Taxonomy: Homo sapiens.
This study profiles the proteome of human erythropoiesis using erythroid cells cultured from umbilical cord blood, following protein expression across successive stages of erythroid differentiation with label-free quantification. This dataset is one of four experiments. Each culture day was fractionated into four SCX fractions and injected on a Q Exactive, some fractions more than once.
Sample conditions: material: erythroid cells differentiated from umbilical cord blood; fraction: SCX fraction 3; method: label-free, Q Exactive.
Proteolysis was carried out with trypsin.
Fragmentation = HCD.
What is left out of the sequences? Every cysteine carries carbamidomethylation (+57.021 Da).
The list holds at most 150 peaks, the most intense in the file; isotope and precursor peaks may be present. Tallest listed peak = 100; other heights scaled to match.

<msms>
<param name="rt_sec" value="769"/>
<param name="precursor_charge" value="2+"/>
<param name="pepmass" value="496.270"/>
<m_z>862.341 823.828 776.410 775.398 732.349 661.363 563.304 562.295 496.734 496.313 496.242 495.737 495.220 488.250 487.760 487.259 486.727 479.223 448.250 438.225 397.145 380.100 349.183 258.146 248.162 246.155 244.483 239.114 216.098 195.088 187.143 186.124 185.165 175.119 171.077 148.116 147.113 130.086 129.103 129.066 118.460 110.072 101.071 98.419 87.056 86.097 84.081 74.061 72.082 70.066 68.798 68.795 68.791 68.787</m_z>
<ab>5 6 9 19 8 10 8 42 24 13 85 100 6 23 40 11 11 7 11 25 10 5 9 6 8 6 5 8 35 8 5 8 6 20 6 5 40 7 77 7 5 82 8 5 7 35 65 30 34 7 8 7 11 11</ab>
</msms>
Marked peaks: 147.11 = y(1) +K, 248.16 = y(2) +T, 129.10 = y(1)-H2O, 130.09 = y(1)-NH3, 487.26 = p-H2O 2+, 487.76 = p-NH3 2+, 72.08 = Imm-V, 74.06 = Imm-T, 84.08 = Imm-K-NH3, 87.06 = Imm-N, 148.12 = y(1) M+1
First choice: (+42.01)-KCVNVTTK
Est. probability: 0.40
Close rivals: SKNSIQWK selected as M+1 (confidence 0.05)
Different peptides fit this precursor.